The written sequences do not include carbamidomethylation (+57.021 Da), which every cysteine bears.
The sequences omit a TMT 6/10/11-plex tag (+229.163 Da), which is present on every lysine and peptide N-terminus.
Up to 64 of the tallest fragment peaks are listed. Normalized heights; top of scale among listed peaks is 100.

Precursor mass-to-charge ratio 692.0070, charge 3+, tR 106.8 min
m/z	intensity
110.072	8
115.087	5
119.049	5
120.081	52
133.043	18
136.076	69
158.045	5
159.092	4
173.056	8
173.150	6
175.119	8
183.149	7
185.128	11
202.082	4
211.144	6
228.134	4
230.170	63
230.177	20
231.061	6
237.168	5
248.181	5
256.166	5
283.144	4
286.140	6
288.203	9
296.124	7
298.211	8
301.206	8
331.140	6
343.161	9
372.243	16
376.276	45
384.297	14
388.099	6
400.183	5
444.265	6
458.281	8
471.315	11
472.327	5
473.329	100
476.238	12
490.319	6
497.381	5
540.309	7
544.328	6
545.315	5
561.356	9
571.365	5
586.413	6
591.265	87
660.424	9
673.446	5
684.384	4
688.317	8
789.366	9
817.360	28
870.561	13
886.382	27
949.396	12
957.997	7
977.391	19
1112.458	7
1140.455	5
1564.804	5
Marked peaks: imm F 120.081, imm C(cam) 133.043, imm Y 136.076, internal LP-CO 183.149, internal NS 202.082, internal LP 211.144, cleaved tag 230.170, internal DD 231.061, y2++ 237.168, y1+ 376.276, y2+ 473.329, b2+ 476.238, y7-H2O++ 540.309, y3+ 586.413, b3+ 591.265, y4+ 673.446, b4+ 688.317, a5+ 789.366, b5+ 817.360, a6+ 949.396, b6+ 977.391, a7+ 1112.458, b7+ 1140.455
Proposed sequence: MDDPECYFNSLPK
Assignment confidence: almost certain, 99%
PTMs: only the fixed ones
Chemical formula: C86[13C]8H142N18[15N]2O28S2
Theoretical neutral mass: 2072.9953 Da
Explained intensity: 64%
Backbone bonds with an ion: 10 of 12
Taxon: Homo sapiens
Precursor neutral mass: 2072.999 Da
Order taken from the database: M1-D2, F8-N9

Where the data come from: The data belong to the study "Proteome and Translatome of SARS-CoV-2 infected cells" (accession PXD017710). Sample species: Homo sapiens. Recorded for this sample: run type: fraction series; material: cells; fraction: 4. Proteolytic enzyme: trypsin. How were the spectra acquired? On Q Exactive HF, using HCD.